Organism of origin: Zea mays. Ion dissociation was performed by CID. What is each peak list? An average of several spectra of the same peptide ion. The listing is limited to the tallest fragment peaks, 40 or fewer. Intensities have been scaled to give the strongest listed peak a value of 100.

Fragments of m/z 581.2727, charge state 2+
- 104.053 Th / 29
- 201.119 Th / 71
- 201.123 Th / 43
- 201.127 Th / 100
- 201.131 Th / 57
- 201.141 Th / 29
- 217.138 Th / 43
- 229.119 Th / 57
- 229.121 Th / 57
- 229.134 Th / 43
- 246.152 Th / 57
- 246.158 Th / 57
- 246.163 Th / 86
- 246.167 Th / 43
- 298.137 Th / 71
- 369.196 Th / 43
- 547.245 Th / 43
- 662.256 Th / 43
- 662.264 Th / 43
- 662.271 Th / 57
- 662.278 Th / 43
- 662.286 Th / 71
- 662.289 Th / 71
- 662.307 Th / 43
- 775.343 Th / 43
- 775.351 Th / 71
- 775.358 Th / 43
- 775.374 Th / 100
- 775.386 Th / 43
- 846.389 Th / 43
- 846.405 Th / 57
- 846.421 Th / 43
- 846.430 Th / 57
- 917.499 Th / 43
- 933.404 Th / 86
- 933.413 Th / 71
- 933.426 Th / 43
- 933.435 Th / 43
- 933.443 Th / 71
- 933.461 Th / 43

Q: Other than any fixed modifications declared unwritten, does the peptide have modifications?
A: No modification to report.

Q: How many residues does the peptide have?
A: It has 11 residues.

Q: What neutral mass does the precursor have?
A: The neutral mass is 1160.531 Da, from (m/z − 1.00728) × 2.

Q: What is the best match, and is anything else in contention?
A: DLSAIDDADAR
Match probability: 0.99

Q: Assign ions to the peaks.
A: a2 at 201.123 | b2 at 229.119 | y2-NH3 at 229.134 | y2 at 246.158 | b3-H2O at 298.137 | y5 at 547.245 | y6 at 662.271 | y7 at 775.358 | y8 at 846.389 | y9 at 933.426